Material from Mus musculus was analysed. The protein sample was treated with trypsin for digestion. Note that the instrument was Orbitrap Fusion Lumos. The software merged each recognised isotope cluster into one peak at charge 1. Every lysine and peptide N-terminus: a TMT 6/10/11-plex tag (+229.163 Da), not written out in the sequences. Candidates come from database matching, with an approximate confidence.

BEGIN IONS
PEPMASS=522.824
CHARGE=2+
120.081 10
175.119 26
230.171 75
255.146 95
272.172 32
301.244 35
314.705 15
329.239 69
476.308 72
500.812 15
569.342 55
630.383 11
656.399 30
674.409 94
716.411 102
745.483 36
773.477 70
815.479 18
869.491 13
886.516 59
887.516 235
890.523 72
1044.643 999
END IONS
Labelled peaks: 120.081 [immonium F], 175.119 [y1], 230.171 [tag ion], 255.146 [y2-NH3], 272.172 [y2], 301.244 [a1], 329.239 [b1], 476.308 [b2], 569.342 [y5], 656.399 [b4-H2O], 674.409 [b4], 716.411 [y6], 745.483 [a5], 773.477 [b5], 1044.643 [precursor]
Likeliest peptide: VFPTVPR (0.99)
Elemental formula: C47[13C]4H82N11[15N]O11; Cleavages seen: 5 of 6; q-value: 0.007; Protein: Long-chain-fatty-acid--CoA ligase 5 (Acsl5, Q8JZR0); Organism: Mus musculus; Neutral mass: 1043.633 Da; Cleavage: one end was not made by the enzyme